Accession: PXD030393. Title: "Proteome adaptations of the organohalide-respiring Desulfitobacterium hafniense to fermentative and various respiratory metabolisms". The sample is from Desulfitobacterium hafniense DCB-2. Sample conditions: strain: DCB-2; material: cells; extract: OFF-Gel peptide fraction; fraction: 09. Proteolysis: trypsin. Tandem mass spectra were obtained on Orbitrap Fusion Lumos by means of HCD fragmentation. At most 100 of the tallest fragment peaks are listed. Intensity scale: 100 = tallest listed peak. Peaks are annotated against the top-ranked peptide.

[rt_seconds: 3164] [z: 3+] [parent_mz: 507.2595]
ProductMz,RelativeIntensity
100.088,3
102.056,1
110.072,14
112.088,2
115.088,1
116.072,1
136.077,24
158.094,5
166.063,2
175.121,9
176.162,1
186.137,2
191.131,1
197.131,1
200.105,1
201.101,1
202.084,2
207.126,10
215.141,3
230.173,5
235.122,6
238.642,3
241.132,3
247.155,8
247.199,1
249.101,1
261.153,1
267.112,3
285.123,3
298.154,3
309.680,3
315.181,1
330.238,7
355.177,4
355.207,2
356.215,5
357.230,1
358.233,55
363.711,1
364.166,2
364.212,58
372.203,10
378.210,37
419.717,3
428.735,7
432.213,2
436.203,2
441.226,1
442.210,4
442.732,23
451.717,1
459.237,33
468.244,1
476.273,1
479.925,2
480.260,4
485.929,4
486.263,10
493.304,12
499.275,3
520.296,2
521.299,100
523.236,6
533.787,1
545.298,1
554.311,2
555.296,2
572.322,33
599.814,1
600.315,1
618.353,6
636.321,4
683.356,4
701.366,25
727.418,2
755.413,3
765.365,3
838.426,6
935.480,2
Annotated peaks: 521.299: b2+ | 358.233: b1+ | 378.210: b4++ | 572.322: y6-CH4SO+ | 459.237: y5-CH4SO+ | 701.366: y7-CH4SO+ | 136.077: imm. Y | 442.732: b5++ | 110.072: imm. H | 493.304: a2+ | 207.126: internal PH-CO | 372.203: y4-CH4SO+ | 175.121: y1+ | 330.238: a1+ | 235.122: internal PH | 618.353: b3+ | 838.426: y8-CH4SO+ | 523.236: y5+ | 158.094: y1-NH3+ | 230.173: intact tag | 485.929: precursor-CH4SO+++ | 636.321: y6+ | 755.413: b4+ | 419.717: y8-CH4SO++ | 499.275: b6++ | 267.112: internal HE | 765.365: y7+ | 935.480: y9-CH4SO+ | 436.203: y4+ | 364.166: internal PHE | 202.084: internal SGG | 727.418: a4+ | 112.088: imm. R-NH3 | 315.181: y3-CH4SO+ | 600.315: b9++ M+1 | 102.056: imm. E | 533.787: b7-H2O++ | 249.101: internal HE-H2O | 599.814: b9++ | 451.717: y8++
Rank 1: [+229.1629]-QYPHELSGGM[+15.9949]R
How sure: very strong
Elemental formula: C62[13C]4H103N18[15N]O20S
Monoisotopic mass: 1518.7452 Da
Mass error: +7.5 ppm
Bonds covered: 9 of 10
Protein's organism: Desulfitobacterium hafniense
Precursor neutral mass: 1518.757 Da
Stretches of unproven order: none